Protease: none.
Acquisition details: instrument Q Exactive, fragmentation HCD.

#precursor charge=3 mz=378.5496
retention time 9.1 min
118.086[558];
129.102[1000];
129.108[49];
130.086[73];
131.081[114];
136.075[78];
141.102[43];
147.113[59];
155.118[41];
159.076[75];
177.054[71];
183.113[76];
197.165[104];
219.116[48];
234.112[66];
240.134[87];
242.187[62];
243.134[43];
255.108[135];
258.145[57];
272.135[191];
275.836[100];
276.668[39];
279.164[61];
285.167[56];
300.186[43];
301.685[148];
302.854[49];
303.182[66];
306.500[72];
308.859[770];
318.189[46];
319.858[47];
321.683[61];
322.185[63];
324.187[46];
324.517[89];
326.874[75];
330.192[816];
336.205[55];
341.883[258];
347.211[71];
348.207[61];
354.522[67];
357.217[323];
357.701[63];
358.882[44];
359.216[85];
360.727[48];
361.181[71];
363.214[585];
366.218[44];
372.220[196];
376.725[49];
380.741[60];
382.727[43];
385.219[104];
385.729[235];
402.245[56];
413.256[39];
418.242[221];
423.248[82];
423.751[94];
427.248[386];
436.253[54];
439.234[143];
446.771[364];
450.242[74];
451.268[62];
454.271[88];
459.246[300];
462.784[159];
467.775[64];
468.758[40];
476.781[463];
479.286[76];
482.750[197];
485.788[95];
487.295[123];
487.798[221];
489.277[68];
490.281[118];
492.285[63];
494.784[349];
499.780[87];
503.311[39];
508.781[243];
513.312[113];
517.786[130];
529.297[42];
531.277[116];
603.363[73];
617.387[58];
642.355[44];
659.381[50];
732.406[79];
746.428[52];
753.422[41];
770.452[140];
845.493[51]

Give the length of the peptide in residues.
It contains 9 residues.

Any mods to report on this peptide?
Yes, it carries oxidation on M7.

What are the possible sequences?
DRLKEKM(ox)VV
Confidence: 99%
Could also be: none

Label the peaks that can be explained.
y(1) = 118.086, parent-CH4SO^3 = 357.217, b(7)^2 = 459.246, b(8)^2 = 508.781, b(6)^2 = 385.729, b(2) = 272.135, b(6) = 770.452, b(2)-NH3 = 255.108, b(4) = 513.312, b(3) = 385.219, b(8)-H2O^2 = 499.780, b(7)-H2O^2 = 450.242, y(4) = 492.285, b(5)^2 = 321.683, b(6)-H2O^2 = 376.725, b(5) = 642.355, b(6)-NH3 = 753.422

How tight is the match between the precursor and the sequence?
The theoretical m/z is 378.5498, which gives an error of -0.4 ppm.

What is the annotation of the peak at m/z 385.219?
The peak at m/z 385.219 comes from b(3), that is, the first 3 residues (DRL), charge 1+.

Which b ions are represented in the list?
b2, b3, b4, b5, b6, b7 and b8.

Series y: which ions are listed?
y1 and y4.